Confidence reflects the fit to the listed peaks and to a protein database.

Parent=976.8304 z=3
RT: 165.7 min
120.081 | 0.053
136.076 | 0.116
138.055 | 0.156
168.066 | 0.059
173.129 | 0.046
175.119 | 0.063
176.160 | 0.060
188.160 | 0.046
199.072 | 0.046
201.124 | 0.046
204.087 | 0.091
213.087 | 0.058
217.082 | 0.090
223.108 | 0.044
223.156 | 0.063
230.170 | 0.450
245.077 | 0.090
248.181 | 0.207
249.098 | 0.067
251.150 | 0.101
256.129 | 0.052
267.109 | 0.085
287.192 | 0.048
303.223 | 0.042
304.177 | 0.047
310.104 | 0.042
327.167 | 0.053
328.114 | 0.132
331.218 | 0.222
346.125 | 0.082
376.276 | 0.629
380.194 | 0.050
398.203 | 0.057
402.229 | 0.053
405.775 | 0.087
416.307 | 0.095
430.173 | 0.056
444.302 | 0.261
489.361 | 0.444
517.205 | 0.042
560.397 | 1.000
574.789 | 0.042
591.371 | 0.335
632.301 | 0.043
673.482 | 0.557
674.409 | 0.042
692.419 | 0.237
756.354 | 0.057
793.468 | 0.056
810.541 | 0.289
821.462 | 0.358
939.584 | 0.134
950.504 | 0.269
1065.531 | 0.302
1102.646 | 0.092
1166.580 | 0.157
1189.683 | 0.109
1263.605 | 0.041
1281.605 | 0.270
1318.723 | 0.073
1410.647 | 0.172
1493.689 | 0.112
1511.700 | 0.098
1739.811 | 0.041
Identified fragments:
F immonium: 120.081
Y immonium: 136.076
internal TV-CO: 173.129
internal DT-H2O: 199.072
internal TV: 201.124
internal DT: 217.082
internal HL-CO: 223.156
intact tag: 230.170
internal ED: 245.077
internal EH-H2O: 249.098
internal HL: 251.150
internal EH: 267.109
a1: 303.223
internal EDT-H2O: 328.114
b1: 331.218
internal EDT: 346.125
y1: 376.276
internal EHL: 380.194
y5 2+: 405.775
a2: 416.307
internal YEH: 430.173
b2: 444.302
y2: 489.361
internal SYEH: 517.205
y3: 560.397
b3: 591.371
y4: 673.482
b4-H2O: 674.409
b4: 692.419
a5: 793.468
y5: 810.541
b5: 821.462
y6: 939.584
b6: 950.504
b7: 1065.531
y7: 1102.646
b8: 1166.580
y8: 1189.683
b9-H2O: 1263.605
b9: 1281.605
y9: 1318.723
b10: 1410.647
b11-H2O: 1493.689
b11: 1511.700
b13: 1739.811
Proposed sequence: (+229.16)-TIFTEEDTDETVESYEHLALK(+229.16)
Confidence: firm
Modifications: a TMT 6/10/11-plex tag on the N-terminus and a TMT 6/10/11-plex tag on K21
Bond coverage: 20 of 20
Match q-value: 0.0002
From protein: Fer-1-like protein 6 (FER1L6, Q2WGJ9)
Measured neutral mass: 2927.469 Da
Order not fixed by the main ion series: none

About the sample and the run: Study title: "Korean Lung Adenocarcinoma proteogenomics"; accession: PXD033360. The biological material was derived from Homo sapiens. Sample details: material: lung tissue; clinical group: never-smoker lung adenocarcinoma without EGFR or ALK alteration; extract: tryptic peptides, high-pH reversed-phase fraction, global proteome; fraction: 1. Digestion enzyme: trypsin. Fragmentation: HCD; instrument: Q Exactive.